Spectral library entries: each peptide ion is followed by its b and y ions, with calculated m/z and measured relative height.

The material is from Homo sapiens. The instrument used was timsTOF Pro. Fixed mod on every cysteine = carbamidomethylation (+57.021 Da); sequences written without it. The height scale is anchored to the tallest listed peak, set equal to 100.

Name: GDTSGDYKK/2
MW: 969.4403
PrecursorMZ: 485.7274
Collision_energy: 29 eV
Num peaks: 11
275.208 15 y2
361.135 36 b4
438.271 53 y3
533.184 32 b6
553.298 31 y4
610.320 90 y5
696.247 50 b7
697.352 100 y6
798.399 64 y7
824.342 26 b8
913.426 16 y8

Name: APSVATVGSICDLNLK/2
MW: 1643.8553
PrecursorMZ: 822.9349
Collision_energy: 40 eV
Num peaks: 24
256.129 41 b3
260.197 18 y2
355.198 67 b4
374.240 48 y3
426.235 72 b5
487.324 38 y4
527.282 49 b6
602.351 36 y5
626.351 57 b7
683.372 20 b8
762.381 37 y6
770.404 8 b9
875.466 11 y7
883.488 18 b10
962.498 21 y8
1019.519 100 y9
1043.519 14 b11
1118.587 24 y10
1158.546 14 b12
1219.635 32 y11
1271.630 4 b13
1290.672 16 y12
1389.741 12 y13
1476.773 3 y14

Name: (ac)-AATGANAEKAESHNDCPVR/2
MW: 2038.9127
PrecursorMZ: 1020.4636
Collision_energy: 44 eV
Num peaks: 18
274.187 34 y2
371.240 68 y3
414.198 36 b5
528.241 28 b6
531.271 100 y4
599.278 29 b7
646.298 35 y5
728.321 69 b8
760.341 55 y6
927.453 48 b10
984.432 41 y8
1056.496 24 b11
1113.474 25 y9
1184.511 23 y10
1280.587 68 b13
1312.606 27 y11
1509.656 12 b15
1512.686 24 y13

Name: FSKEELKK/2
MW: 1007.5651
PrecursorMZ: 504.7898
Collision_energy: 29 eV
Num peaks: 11
275.208 48 y2
363.203 77 b3
388.292 31 y3
492.245 82 b4
517.334 61 y4
621.288 46 b5
646.377 100 y5
734.372 18 b6
774.472 73 y6
861.504 80 y7
862.467 58 b7

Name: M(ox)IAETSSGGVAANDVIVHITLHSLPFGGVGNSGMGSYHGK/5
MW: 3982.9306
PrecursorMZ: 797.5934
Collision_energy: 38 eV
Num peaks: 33
261.127 46 b2
324.659 63 y6(2+)
332.164 7 b3
341.193 60 y3
418.690 40 y8(2+)
461.206 46 b4
462.206 100 y9(2+)
504.257 18 y4
519.227 36 y10(2+)
547.738 48 y11(2+)
562.254 35 b5
591.289 7 y5
648.310 41 y6
649.286 7 b6
654.294 31 y14(2+)
727.828 28 y15(2+)
776.354 21 y16(2+)
779.350 15 y7
832.896 24 y17(2+)
836.372 21 y8
850.361 54 b9
923.404 32 y9
944.942 15 y19(2+)
991.996 9 b20(2+)
1001.484 24 y20(2+)
1052.007 24 y21(2+)
1094.468 34 y11
1108.549 32 y22(2+)
1160.584 43 b23(2+)
1177.079 41 y23(2+)
1226.613 17 y24(2+)
1283.155 30 y25(2+)
1307.580 17 y14

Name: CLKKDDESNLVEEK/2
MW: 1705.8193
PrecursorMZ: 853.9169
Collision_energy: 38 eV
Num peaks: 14
402.217 100 b3
405.198 50 y3
504.266 72 y4
530.312 33 b4
617.350 58 y5
645.339 57 b5
731.393 46 y6
760.366 58 b6
818.425 32 y7
889.408 17 b7
947.468 53 y8
1203.567 14 b10
1302.636 14 b11
1433.712 32 y12

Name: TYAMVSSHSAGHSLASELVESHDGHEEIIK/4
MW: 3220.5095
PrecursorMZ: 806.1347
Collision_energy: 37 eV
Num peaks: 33
260.197 86 y2
265.118 100 b2
336.155 57 b3
373.281 36 y3
439.197 19 b8(2+)
467.196 36 b4
566.264 21 b5
582.786 36 y10(2+)
615.272 38 b12(2+)
631.366 58 y5
658.788 47 b13(2+)
750.849 25 b15(2+)
753.383 47 y13(2+)
768.425 7 y6
794.365 15 b16(2+)
817.905 27 y14(2+)
861.421 38 y15(2+)
877.387 16 b8
896.939 41 y16(2+)
940.473 17 y8
953.481 44 y17(2+)
964.962 37 b19(2+)
996.997 37 y18(2+)
1077.532 19 y9
1092.478 9 b11
1094.037 16 y20(2+)
1129.556 26 y21(2+)
1164.564 8 y10
1173.072 43 y22(2+)
1241.601 22 y23(2+)
1285.118 8 y24(2+)
1378.168 8 y26(2+)
1392.675 38 y12

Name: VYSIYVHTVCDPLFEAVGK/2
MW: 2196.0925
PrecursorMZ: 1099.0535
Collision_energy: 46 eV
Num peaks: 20
263.139 21 b2
303.203 33 y3
350.171 31 b3
374.240 44 y4
463.255 67 b4
503.282 29 y5
626.318 43 b5
650.351 43 y6
725.387 33 b6
763.435 24 y7
860.488 100 y8
862.446 23 b7
963.493 61 b8
975.515 25 y9
1062.562 22 b9
1135.545 18 y10
1234.614 26 y11
1335.661 9 y12
1337.620 34 b11
1472.720 19 y13